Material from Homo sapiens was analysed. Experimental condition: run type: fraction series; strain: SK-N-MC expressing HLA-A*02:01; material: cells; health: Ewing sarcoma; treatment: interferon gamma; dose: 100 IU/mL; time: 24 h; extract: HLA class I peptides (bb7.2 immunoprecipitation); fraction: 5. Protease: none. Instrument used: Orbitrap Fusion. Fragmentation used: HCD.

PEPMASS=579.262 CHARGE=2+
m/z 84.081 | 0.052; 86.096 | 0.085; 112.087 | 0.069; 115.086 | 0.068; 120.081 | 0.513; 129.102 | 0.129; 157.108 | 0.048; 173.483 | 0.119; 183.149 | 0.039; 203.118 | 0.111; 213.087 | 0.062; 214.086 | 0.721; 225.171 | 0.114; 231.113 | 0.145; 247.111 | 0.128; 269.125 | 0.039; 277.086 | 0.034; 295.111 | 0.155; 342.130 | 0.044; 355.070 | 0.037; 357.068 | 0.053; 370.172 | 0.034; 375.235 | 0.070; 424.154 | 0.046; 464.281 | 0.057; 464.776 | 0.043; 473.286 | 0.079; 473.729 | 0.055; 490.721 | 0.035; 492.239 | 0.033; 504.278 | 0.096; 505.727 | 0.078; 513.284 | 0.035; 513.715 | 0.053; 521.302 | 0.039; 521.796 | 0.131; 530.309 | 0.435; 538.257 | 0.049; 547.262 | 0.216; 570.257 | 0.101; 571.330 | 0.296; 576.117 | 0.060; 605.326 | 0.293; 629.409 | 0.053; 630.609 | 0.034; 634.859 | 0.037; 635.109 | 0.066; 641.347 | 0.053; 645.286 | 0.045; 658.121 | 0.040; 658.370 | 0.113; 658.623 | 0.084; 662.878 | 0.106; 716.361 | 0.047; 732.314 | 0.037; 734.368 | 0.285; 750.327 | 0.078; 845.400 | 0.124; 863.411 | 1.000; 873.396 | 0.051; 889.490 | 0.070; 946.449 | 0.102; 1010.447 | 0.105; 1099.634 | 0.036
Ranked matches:
* FM(+15.99)EETERSL	0.99
Molecular formula: C48H76N12O19S
Monoisotopic mass: 1156.5070 Da
Matched intensity: 47%
Backbone bonds with an ion: 7 of 8
Precursor neutral mass: 1156.509 Da
Annotation: y7 863.41, F immonium 120.08, y5 605.33, y6 734.37, parent-64^2 547.26, b2 295.11, b2-64 231.11, y7-18 845.40, y8 1010.45, y8-64 946.45, parent-18^2 570.26, y4 504.28, L/I immonium 86.10, y8^2 505.73, y3 375.24, R-17 immonium 112.09, y8-64^2 473.73, b8^2 513.72, y6-18 716.36, b3 424.15